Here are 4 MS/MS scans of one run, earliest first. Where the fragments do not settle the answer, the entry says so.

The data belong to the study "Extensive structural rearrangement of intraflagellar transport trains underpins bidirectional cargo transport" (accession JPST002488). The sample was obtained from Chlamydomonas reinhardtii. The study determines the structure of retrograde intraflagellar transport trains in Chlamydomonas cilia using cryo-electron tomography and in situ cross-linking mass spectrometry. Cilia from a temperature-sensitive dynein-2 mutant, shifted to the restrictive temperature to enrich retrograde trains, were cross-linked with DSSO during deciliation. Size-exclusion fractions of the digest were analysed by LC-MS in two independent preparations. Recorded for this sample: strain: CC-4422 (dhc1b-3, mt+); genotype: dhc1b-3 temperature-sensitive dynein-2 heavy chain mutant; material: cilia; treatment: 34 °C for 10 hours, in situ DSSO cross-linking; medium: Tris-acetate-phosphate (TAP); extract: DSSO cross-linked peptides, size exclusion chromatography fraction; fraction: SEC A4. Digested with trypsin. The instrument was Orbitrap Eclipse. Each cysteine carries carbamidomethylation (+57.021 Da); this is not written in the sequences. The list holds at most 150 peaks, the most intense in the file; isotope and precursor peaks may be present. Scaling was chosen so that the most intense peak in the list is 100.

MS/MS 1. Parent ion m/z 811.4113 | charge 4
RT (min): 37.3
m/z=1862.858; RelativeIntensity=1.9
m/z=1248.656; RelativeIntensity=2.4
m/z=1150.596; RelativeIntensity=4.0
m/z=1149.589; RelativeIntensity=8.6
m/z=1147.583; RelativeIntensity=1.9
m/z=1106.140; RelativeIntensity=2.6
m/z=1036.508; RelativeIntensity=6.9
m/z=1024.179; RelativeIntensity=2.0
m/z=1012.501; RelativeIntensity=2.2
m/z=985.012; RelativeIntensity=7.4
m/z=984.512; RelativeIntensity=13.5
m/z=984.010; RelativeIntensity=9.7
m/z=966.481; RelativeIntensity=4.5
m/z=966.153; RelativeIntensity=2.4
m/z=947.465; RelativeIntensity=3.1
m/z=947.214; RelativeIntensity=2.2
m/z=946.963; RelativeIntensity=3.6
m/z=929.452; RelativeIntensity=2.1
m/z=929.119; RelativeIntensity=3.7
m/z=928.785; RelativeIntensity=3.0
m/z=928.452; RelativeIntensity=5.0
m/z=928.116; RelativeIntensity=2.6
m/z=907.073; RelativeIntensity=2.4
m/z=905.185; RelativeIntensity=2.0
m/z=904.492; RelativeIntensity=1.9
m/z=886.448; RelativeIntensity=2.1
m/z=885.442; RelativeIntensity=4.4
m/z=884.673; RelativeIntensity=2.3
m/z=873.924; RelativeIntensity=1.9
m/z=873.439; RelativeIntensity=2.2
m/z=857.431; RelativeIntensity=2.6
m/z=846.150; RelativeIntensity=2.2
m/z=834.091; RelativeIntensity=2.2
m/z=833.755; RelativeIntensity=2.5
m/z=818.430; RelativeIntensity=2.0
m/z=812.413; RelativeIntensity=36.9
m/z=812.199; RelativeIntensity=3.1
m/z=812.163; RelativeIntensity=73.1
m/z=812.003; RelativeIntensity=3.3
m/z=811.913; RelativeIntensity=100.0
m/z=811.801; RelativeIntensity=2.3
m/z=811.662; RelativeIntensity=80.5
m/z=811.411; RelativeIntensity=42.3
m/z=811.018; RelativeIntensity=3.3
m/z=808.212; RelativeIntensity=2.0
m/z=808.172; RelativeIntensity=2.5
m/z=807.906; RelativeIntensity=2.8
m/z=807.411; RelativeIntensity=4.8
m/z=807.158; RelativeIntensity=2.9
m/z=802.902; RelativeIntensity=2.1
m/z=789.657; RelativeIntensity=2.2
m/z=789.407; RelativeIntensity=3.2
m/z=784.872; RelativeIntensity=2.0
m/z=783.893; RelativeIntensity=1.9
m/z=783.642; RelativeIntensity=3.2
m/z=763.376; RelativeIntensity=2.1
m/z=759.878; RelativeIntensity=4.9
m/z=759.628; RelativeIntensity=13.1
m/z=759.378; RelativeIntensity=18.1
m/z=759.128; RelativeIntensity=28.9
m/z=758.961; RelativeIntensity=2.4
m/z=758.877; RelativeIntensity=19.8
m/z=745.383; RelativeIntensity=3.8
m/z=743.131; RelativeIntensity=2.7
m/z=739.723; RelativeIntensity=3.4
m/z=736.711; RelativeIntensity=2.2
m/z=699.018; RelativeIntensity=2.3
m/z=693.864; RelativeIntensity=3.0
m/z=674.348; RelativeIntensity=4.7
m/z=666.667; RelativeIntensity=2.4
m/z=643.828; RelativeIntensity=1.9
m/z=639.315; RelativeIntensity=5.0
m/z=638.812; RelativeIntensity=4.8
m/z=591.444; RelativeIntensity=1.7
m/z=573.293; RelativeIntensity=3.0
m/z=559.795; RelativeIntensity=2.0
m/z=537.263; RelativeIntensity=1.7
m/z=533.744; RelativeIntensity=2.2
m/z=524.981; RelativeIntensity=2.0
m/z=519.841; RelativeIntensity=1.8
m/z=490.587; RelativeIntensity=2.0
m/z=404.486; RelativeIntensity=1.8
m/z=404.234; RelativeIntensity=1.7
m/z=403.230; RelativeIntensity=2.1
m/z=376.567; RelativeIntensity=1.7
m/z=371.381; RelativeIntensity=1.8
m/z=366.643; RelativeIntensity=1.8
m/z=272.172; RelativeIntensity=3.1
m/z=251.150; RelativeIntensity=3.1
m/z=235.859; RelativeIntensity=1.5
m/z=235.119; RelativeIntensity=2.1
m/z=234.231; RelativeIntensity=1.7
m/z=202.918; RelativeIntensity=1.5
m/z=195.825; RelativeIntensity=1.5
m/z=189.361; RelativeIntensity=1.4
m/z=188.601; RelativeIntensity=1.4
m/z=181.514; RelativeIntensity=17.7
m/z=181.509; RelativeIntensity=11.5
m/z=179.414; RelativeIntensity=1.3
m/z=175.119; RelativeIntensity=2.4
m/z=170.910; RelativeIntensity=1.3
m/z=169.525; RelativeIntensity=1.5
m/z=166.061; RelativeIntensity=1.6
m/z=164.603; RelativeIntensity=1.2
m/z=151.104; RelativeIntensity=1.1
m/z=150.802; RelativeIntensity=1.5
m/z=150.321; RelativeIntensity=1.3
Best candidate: LPHLAM[Oxidation]VTEHMPFSLHHVLYQAGVDLDR
Probability: 0.80
Could also be: LPHLAMVTEHM[Oxidation]PFSLHHVLYQAGVDLDR 0.10
Same sequence; the site is what is uncertain.
From protein: Protein kinase domain-containing protein (CHLRE_08g384900v5, A0A2K3DIA9); Location: 115-142
Fragment annotation for the first candidate:
811.913 prec++++ iso2
811.662 prec++++ iso1
812.163 prec++++ iso3
811.411 prec++++
759.128 y26++++ iso1
758.877 y26++++
759.378 y26++++ iso2
984.512 y17++ iso1
759.628 y26++++ iso3
984.010 y17++
1149.589 y10
985.012 y17++ iso2
1036.508 y9
928.452 y24+++ iso1
639.315 b11++ iso1
638.812 b11++
807.411 prec-NH3++++ iso1
674.348 y6
1150.596 y10 iso1
745.383 y7
929.119 y24+++ iso3
573.293 b10++
928.785 y24+++ iso2
807.158 prec-NH3++++
928.116 y24+++
175.119 y1
1248.656 y11
873.439 y8
403.230 y3
818.430 y14++

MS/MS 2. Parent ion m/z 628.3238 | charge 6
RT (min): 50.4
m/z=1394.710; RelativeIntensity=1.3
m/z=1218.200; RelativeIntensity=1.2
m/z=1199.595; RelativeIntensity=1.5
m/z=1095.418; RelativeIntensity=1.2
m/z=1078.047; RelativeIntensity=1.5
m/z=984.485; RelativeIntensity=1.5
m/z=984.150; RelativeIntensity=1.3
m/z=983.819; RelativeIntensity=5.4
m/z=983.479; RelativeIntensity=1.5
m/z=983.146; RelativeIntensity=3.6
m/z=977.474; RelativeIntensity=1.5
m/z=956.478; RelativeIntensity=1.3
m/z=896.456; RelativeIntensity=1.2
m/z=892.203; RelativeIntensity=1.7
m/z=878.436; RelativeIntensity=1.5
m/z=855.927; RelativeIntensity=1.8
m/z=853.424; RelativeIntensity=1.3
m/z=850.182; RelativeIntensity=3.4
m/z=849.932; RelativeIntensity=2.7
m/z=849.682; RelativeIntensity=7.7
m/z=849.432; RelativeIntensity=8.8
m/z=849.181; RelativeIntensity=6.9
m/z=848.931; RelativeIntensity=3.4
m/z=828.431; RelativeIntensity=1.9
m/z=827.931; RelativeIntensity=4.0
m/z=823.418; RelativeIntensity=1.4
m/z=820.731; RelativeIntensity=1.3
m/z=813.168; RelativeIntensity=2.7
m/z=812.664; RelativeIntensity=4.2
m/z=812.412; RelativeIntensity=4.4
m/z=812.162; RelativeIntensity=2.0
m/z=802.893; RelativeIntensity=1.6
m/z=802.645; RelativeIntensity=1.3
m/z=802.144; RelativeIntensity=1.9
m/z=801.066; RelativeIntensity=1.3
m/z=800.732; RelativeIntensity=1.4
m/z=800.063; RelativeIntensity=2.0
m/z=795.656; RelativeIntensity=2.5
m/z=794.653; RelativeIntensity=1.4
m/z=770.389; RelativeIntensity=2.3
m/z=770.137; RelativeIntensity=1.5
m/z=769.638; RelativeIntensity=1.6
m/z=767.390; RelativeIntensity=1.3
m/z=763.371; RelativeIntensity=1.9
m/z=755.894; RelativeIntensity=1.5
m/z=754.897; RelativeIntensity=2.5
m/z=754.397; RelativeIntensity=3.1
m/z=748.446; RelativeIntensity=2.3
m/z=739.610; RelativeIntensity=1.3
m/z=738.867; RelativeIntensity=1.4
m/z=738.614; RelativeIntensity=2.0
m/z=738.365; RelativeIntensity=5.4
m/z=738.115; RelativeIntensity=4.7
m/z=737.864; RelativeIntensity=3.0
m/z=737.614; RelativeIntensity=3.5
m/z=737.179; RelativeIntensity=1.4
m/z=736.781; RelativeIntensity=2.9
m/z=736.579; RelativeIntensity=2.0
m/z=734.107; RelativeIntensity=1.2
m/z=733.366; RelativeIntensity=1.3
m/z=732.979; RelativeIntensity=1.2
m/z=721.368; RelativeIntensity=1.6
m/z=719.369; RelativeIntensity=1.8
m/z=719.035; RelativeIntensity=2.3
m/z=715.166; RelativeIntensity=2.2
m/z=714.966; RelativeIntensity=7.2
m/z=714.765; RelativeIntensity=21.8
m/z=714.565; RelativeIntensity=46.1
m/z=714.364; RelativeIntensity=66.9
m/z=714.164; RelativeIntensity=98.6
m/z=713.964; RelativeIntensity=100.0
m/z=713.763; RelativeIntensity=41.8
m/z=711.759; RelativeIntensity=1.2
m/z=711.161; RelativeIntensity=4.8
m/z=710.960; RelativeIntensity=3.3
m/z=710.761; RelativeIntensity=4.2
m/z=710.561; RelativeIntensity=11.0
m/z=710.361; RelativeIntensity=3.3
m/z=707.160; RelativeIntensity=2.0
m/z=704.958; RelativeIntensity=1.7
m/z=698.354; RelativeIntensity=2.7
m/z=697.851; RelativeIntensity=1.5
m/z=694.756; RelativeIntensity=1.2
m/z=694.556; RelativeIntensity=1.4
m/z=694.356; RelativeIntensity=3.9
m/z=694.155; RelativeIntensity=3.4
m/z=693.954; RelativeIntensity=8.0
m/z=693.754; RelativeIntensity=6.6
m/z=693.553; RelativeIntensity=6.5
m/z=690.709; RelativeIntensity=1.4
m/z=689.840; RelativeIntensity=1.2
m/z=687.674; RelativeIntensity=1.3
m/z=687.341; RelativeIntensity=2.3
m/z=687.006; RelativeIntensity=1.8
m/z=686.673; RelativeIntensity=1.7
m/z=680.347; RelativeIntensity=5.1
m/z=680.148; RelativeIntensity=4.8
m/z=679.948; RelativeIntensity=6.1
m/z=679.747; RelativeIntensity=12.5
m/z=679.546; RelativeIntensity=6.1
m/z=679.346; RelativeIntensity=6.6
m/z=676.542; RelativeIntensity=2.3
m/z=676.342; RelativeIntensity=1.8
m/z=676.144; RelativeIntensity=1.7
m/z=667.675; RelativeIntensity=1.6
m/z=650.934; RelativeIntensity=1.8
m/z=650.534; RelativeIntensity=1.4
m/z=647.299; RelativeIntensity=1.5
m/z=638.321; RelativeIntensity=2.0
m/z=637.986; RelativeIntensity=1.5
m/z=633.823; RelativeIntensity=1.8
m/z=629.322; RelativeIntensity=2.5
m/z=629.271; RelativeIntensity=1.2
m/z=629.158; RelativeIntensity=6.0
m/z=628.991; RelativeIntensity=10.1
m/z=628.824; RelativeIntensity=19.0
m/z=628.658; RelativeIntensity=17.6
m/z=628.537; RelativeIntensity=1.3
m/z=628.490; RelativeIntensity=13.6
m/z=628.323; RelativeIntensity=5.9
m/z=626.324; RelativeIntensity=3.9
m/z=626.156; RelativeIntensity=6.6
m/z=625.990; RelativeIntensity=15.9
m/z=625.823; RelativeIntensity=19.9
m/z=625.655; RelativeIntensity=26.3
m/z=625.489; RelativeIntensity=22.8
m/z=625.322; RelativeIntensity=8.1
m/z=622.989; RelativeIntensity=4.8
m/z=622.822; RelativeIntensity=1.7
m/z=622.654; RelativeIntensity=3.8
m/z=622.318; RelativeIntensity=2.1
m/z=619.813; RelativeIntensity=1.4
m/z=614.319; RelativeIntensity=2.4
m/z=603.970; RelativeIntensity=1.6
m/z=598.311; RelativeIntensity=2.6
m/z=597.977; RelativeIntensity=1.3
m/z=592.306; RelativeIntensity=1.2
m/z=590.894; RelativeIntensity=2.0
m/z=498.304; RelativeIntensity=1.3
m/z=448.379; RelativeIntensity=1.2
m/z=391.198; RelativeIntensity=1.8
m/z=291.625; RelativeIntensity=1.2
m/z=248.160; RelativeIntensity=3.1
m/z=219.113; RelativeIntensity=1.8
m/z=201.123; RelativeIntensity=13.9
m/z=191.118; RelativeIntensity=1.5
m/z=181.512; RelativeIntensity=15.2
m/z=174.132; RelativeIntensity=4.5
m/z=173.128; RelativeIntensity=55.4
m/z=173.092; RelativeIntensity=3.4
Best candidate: SLTAFAVKPVTDHNEVTYHFLQCVMQHLHLTK
Probability: 0.90
From protein: Uncharacterized protein (CHLRE_02g100000v5, A8I4Y6); Location: 144-175
Fragment annotation:
173.128 a2
625.655 prec-NH3^6 iso1
625.489 prec-NH3^6
625.823 prec-NH3^6 iso2
628.824 prec^6 iso3
628.658 prec^6 iso2
625.990 prec-NH3^6 iso3
201.123 b2
628.490 prec^6 iso1
625.322 prec-H2O^6
628.323 prec^6
174.132 a2 iso1
827.931 y13++
983.146 y24+++
248.160 y2
754.397 y12++
598.311 y14+++ iso1
754.897 y12++ iso1
719.035 y17+++
748.446 y6
800.063 y19+++
828.431 y13++ iso1
719.369 y17+++ iso1
633.823 y10++
1199.595 y19++
1078.047 y17++
697.851 y11++
983.479 y24+++ iso1
597.977 y14+++
1394.710 y11
498.304 y4
896.456 y14++

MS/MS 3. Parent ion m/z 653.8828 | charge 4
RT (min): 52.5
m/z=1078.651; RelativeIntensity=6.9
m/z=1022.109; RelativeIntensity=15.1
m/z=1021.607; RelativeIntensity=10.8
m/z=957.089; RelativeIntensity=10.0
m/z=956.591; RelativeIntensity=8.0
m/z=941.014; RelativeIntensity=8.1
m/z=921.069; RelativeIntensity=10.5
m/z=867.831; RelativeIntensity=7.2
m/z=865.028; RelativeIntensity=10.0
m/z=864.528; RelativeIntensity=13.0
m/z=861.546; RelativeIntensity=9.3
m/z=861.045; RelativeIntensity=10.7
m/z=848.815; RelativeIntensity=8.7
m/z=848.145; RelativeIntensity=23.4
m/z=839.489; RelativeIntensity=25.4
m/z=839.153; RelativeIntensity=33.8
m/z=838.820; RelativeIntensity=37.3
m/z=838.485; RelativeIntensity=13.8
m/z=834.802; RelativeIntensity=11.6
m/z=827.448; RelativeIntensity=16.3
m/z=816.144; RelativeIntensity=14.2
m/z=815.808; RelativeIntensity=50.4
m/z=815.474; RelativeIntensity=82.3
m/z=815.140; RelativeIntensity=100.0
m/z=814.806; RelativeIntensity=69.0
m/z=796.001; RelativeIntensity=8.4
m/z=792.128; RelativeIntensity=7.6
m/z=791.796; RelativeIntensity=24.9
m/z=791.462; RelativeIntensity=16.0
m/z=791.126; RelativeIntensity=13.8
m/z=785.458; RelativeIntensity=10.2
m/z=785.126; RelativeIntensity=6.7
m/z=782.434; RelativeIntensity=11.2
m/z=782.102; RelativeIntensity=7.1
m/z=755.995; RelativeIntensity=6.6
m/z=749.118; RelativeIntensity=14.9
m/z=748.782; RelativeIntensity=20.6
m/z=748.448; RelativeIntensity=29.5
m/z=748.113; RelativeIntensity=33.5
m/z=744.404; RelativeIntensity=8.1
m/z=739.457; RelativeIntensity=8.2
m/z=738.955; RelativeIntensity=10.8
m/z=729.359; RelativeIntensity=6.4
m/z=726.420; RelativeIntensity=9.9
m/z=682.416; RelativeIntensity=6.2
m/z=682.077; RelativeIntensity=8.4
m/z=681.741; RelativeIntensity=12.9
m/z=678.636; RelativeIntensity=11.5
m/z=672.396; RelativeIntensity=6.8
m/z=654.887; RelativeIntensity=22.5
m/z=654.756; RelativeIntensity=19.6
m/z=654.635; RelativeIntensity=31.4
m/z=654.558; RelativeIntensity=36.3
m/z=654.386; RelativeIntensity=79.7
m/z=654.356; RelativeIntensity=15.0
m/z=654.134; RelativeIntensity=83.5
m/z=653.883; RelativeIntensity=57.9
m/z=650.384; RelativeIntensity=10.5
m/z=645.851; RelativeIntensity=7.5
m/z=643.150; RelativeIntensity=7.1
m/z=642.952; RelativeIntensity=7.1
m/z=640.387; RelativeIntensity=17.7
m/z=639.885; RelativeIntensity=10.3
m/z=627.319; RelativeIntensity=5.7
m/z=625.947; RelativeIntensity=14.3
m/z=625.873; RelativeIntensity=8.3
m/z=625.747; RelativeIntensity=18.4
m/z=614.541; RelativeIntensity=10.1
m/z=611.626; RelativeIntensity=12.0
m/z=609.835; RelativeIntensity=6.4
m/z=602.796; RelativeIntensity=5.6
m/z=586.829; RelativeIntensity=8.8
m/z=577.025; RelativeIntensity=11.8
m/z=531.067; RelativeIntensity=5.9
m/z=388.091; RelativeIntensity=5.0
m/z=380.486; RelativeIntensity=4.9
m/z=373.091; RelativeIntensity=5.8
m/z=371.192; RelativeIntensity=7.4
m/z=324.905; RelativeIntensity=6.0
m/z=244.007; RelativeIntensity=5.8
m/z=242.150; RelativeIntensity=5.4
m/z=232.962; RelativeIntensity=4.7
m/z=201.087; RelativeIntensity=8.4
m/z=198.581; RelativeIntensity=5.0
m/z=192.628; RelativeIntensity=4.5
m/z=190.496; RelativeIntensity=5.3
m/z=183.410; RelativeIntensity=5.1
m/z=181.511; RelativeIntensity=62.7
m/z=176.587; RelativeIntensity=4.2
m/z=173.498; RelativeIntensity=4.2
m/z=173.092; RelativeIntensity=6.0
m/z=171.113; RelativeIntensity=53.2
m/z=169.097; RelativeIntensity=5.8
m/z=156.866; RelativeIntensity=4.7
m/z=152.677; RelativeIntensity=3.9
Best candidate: VAAESLMAIHILLFATRPLAPHIK
Probability: 0.90
From protein: Inositol polyphosphate-related phosphatase domain-containing protein (CHLRE_11g467546v5, A0A2K3D791); Location: 1150-1173
Fragment annotation:
815.140 y22+++ iso1
654.134 prec++++ iso1
815.474 y22+++ iso2
654.386 prec++++ iso2
814.806 y22+++
653.883 prec++++
171.113 b2
815.808 y22+++ iso3
838.820 y23+++ iso1
839.153 y23+++ iso2
748.113 y20+++
654.635 prec++++ iso3
748.448 y20+++ iso1
839.489 y23+++ iso3
791.796 y21+++ iso2
748.782 y20+++ iso2
791.462 y21+++ iso1
1022.109 y18++ iso1
749.118 y20+++ iso3
838.485 y23+++
791.126 y21+++
738.955 y13++
1021.607 y18++
625.873 y11++
739.457 y13++ iso1
792.128 y21+++ iso3
371.192 b4
242.150 b3

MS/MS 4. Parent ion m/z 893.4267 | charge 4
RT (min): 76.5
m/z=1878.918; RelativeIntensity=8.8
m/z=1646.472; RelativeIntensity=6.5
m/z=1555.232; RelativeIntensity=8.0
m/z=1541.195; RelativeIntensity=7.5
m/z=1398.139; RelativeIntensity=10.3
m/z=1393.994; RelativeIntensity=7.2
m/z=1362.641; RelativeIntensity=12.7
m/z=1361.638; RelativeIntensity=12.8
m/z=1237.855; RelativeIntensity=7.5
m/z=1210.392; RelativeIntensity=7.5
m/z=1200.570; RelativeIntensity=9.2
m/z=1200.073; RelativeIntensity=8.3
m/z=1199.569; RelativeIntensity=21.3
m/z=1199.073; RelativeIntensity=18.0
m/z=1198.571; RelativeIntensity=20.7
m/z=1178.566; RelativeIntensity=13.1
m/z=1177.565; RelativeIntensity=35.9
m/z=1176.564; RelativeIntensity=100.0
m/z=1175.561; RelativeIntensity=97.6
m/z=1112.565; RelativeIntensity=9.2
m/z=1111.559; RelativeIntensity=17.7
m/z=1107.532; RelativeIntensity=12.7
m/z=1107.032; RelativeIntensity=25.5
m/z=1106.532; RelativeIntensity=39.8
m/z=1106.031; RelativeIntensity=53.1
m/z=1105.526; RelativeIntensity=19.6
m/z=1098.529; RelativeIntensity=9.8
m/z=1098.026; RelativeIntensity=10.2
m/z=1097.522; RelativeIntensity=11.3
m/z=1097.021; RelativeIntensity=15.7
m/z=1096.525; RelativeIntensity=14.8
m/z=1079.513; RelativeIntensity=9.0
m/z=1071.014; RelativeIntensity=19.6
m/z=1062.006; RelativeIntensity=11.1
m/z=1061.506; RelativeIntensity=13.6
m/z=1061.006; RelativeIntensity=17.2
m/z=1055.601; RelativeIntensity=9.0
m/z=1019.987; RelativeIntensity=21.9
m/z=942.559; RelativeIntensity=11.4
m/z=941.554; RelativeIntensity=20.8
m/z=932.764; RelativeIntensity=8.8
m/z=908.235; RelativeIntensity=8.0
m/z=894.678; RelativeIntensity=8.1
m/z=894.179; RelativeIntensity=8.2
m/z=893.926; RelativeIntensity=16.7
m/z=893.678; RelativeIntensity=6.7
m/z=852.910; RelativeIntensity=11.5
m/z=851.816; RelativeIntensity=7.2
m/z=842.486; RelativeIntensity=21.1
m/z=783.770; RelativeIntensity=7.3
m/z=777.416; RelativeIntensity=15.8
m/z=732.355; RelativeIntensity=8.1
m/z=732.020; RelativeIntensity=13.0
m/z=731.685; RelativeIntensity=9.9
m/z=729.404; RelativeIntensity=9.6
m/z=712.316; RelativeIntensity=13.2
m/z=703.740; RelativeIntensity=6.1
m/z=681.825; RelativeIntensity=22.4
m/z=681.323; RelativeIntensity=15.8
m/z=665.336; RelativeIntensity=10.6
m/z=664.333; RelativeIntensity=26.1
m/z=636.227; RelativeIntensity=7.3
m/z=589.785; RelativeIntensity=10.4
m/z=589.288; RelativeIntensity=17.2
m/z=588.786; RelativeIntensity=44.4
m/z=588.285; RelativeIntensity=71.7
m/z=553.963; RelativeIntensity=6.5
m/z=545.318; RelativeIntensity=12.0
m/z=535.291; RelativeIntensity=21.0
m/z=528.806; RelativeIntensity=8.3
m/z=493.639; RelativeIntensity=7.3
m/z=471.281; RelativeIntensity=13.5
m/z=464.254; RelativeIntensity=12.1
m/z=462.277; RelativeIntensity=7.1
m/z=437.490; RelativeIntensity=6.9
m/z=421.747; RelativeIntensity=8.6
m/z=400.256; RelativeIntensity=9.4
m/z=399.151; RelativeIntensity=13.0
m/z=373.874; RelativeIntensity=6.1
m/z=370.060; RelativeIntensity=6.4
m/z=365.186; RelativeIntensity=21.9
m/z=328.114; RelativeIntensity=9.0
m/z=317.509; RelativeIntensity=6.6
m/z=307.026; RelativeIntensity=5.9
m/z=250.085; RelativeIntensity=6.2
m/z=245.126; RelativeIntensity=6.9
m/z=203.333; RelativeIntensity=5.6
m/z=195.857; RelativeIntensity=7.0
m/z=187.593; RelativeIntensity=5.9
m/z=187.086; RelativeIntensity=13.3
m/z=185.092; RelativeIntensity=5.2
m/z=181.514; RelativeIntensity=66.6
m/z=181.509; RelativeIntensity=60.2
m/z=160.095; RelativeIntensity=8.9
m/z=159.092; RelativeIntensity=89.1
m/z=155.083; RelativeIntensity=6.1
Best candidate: LRQFPSLVNCCTIDWFTAWPDDALEAVAM[Oxidation]K
Probability: 0.90
From protein: AAA+ ATPase domain-containing protein (CHLRE_02g107050v5, A0A2K3E2P7); Location: 2614-2643
Fragment annotation:
1176.564 y11 iso1
1175.561 y11
159.092 W immonium
588.285 y11++
588.786 y11++ iso1
1177.565 y11 iso2
664.333 y6
681.825 y12++ iso1
365.186 y3
1199.569 b19++ iso2
842.486 b7
535.291 y5
941.554 b8
1198.571 b19++
1105.526 b18++
1199.073 b19++ iso1
1111.559 y11-CH4SO
589.288 y11++ iso2
1061.006 b17-H2O++
681.323 y12++
777.416 y7
1097.021 b18-H2O++ iso1
1096.525 b18-H2O++
1061.506 b17-H2O++ iso1
471.281 b8++
1178.566 y11 iso3
399.151 int. PDDA
1361.638 y12
1362.641 y12 iso1
464.254 y4
545.318 b4
852.910 b14++
942.559 b8 iso1
1097.522 b18-H2O++ iso2
1062.006 b17-H2O++ iso2
665.336 y6 iso1
589.785 y11++ iso3
1098.026 b18-H2O++ iso3
729.404 b6
400.256 y4-CH4SO
1112.565 y11-CH4SO iso1
328.114 int. PDD
1055.601 b9
160.095 W immonium iso1
421.747 b7++
1200.073 b19++ iso3
462.277 b8-H2O++
245.126 int. FP
185.092 int. PS